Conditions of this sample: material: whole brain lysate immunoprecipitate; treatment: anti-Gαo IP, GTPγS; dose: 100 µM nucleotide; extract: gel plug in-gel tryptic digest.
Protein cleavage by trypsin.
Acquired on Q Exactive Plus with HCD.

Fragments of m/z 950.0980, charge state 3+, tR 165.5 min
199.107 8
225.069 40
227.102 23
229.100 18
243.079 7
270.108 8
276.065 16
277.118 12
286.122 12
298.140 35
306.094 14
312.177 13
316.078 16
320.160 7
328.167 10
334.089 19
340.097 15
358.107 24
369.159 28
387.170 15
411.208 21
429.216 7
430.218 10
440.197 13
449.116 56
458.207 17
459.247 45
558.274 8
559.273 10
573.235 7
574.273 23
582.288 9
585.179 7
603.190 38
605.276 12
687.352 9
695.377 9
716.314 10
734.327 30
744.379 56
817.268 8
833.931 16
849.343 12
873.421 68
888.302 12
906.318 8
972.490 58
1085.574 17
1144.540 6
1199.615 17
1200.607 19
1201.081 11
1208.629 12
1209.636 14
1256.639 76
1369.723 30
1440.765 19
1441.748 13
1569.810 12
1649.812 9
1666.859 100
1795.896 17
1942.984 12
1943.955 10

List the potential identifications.
[+26.0157]-M[+15.9949]C[+57.0215]DPGMTAFEPEALGNLVEGLDFHR - fairly high

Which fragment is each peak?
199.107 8 internal EP-CO
225.069 40 unassigned
227.102 23 internal EP
229.100 18 unassigned
243.079 7 unassigned
270.108 8 internal DPG
276.065 16 internal C[+57.0215]D
277.118 12 internal FE
286.122 12 internal PGM
298.140 35 internal PEA
306.094 14 a2
312.177 13 y2
316.078 16 b2-H2O
320.160 7 internal TAF
328.167 10 unassigned
334.089 19 b2
340.097 15 unassigned
358.107 24 unassigned
369.159 28 unassigned
387.170 15 internal PGMT
411.208 21 unassigned
429.216 7 unassigned
430.218 10 unassigned
440.197 13 unassigned
449.116 56 b3
458.207 17 internal PGMTA
459.247 45 y3
558.274 8 unassigned
559.273 10 unassigned
573.235 7 unassigned
574.273 23 y4
582.288 9 internal PEALGN
585.179 7 b5-H2O
603.190 38 b5
605.276 12 internal PGMTAF
687.352 9 y5
695.377 9 unassigned
716.314 10 unassigned
734.327 30 unassigned
744.379 56 y6
817.268 8 b7-H2O
833.931 16 y15++
849.343 12 unassigned
873.421 68 y7
888.302 12 b8-H2O
906.318 8 b8
972.490 58 y8
1085.574 17 y9
1144.540 6 unassigned
1199.615 17 y10
1200.607 19 unassigned
1201.081 11 unassigned
1208.629 12 unassigned
1209.636 14 unassigned
1256.639 76 y11
1369.723 30 y12
1440.765 19 y13
1441.748 13 unassigned
1569.810 12 y14
1649.812 9 unassigned
1666.859 100 y15
1795.896 17 y16
1942.984 12 unassigned
1943.955 10 unassigned

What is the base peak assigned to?
mz=1666.859; ion=y15; description=the last 15 residues (PEALGNLVEGLDFHR), charge 1+